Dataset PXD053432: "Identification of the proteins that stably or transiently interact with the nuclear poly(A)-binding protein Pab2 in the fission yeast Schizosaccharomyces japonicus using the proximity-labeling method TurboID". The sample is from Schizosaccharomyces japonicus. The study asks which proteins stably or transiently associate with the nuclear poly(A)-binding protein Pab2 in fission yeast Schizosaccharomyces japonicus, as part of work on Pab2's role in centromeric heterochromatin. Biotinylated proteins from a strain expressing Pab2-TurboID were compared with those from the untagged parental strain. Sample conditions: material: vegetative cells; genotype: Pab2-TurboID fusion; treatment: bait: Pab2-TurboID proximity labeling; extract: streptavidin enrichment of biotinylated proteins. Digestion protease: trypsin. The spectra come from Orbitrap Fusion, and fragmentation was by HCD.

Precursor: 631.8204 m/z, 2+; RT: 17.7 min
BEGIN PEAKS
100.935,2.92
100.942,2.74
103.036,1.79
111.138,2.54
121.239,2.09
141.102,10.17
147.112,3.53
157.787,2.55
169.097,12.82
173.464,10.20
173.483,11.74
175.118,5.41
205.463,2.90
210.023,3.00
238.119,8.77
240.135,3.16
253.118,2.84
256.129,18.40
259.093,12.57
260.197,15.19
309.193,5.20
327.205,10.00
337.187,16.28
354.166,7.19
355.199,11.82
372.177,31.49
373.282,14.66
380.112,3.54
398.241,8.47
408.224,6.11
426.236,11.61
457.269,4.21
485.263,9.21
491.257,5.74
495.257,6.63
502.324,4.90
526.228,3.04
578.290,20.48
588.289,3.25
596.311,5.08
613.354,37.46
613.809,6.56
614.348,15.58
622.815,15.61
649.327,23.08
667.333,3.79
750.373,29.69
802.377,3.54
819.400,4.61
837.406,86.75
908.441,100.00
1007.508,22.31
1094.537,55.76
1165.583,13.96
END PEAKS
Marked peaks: y1 +R at 175.118 | y5 at 491.257 | y6 +S at 578.290 | y7 +A at 649.327 | y8 +T at 750.373 | y9 +S at 837.406 | y10 +A at 908.441 | y11 +V at 1007.508 | y12 +S at 1094.537 | y13 +A at 1165.583 | b2 +PA at 169.097 | b3 +S at 256.129 | b4 +V at 355.199 | b5 +A at 426.236 | y9-H2O at 819.400 | b3-H2O at 238.119 | b4-H2O at 337.187 | b5-H2O at 408.224 | b6-H2O at 495.257 | b7-H2O at 596.311 | b8-H2O at 667.333 | a2 at 141.102 | a4 at 327.205 | a5 at 398.241 | prec-H2O 2+ at 622.815
Sequence: PASVASTASSAASR
Match probability: 0.99
Alternative assignments: nothing close
PTMs: none; Calculated mass: 1261.6262 Da; Precursor mass error: +0.0 ppm; Explained intensity: 69%; Bonds covered: 10 of 13; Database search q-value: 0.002; Source protein: Ataxin-2 (ath1, B6K0C3); Location: 63-76; Stretches of unproven order: S10-S13